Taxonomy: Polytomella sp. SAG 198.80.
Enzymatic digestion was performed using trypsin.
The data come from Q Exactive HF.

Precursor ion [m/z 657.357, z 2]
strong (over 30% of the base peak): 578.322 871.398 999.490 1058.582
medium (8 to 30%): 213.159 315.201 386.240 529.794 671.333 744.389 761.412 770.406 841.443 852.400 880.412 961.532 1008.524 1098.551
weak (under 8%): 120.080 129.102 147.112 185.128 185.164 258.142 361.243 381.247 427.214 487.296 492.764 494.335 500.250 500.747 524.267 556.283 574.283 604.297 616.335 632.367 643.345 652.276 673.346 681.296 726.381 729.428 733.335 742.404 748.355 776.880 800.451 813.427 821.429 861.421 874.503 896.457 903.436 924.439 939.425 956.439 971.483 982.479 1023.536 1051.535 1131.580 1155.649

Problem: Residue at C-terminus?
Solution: K, that is, lysine.

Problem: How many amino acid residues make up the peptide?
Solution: 13 residues.

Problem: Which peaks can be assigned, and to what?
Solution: 147.112 y1 +K, 315.201 y3 +PA, 386.240 y4 +A, 632.367 y6 +FV, 761.412 y7 +E, 874.503 y8 +L, 961.532 y9 +S, 1058.582 y10 +P, 529.794 y10²⁺, 1155.649 y11 +P, 578.322 y11²⁺, 129.102 y1-H2O, 744.389 y7-NH3, 427.214 internal PSLE, 524.267 internal PPSLE, 574.283 internal PSLEF, 671.333 internal PPSLEF, 120.080 imm. F

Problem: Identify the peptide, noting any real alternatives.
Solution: TGPPSLEFVAPAK
Assignment confidence: 99%
Also possible: none

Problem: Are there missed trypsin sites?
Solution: No missed cleavages.

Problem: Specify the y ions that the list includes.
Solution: y1, y3, y4, y6, y7, y8, y9, y10 and y11.

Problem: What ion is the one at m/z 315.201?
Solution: The ion observed at m/z 315.201 is y3. It represents the last 3 residues (PAK), charge 1+.